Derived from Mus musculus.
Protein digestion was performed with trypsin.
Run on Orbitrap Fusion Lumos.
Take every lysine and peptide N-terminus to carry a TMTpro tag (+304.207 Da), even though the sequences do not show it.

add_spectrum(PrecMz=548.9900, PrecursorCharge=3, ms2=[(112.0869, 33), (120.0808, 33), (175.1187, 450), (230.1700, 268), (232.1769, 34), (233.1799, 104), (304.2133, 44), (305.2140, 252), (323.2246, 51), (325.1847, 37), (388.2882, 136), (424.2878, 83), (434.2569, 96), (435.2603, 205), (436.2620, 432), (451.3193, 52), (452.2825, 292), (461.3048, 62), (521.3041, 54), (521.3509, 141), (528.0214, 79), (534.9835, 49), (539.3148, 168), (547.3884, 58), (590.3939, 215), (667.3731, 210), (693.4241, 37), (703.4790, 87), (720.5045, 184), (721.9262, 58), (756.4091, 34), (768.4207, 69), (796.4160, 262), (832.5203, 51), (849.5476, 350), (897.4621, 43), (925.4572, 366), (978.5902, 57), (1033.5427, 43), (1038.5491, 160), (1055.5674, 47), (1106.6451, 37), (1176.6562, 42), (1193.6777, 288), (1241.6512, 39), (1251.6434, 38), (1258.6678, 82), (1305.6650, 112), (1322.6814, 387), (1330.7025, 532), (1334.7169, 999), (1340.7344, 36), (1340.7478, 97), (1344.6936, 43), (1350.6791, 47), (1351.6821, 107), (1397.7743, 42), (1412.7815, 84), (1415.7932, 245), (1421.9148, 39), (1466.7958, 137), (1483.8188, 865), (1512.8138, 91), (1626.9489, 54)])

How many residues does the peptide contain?
Number of residues: 8.

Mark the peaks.
451.3193 -> y1 +K, 304.2133 -> y2²⁺ +R, 720.5045 -> y3 +L, 849.5476 -> y4 +E, 978.5902 -> y5 +E, 1193.6777 -> y7 +TN, 452.2825 -> b1 +F, 667.3731 -> b3 +TN, 796.4160 -> b4 +E, 925.4572 -> b5 +E, 1038.5491 -> b6 +L, 590.3939 -> y2-NH3, 703.4790 -> y3-NH3, 832.5203 -> y4-NH3, 424.2878 -> a1, 768.4207 -> a4, 897.4621 -> a5, 112.0869 -> imm(R-NH3), 120.0808 -> imm(F), 305.2140 -> intact tag

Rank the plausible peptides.
FTNEELRK
Reliability: 0.99
Also possible: nothing close

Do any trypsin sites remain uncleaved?
1: after R7.